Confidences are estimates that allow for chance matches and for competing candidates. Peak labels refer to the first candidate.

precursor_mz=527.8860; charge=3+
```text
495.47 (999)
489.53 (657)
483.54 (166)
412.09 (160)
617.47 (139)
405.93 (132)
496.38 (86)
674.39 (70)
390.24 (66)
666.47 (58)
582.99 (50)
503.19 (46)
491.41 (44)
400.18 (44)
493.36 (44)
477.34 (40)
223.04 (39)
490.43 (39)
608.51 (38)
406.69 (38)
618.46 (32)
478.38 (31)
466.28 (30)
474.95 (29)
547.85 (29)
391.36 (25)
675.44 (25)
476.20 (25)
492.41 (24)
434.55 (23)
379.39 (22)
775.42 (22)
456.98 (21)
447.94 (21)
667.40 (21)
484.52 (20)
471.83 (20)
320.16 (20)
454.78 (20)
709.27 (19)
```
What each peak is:
- 503.19: y4
- 674.39: y6
- 775.42: y7
- 582.99: y10++
- 666.47: y11++
- 483.54: b8++
- 412.09: y11-H3PO4+++
- 320.16: b3-H3PO4
- 400.18: b3-H2O
- 709.27: b6-H3PO4
- 405.93: b7-H3PO4++
- 491.41: b9-H3PO4++
- 547.85: b10-H3PO4++
- 223.04: a2
- 617.47: y5 or y11-H3PO4++
- 495.47: p-H3PO4+++
- 675.44: y6 iso1
Call: SYS(+79.97)HDHTGNLTNR
Match confidence: 65%
Other candidates: S(+79.97)YSHDHTGNLTNR 30%
Precursor neutral mass: 1580.636 Da

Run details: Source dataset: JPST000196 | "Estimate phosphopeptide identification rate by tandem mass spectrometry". The biological material was derived from Arabidopsis thaliana. Sample details: material: whole cell extract phosphopeptides; treatment: in vitro kinase reaction with SnRK2.6; extract: phosphopeptide enrichment; atp label: 16O4-ATP and 18O4-ATP reactions mixed. Protease used: trypsin. Spectra were acquired on LTQ Orbitrap Velos. Expect fragment mass errors of up to 0.5 m/z.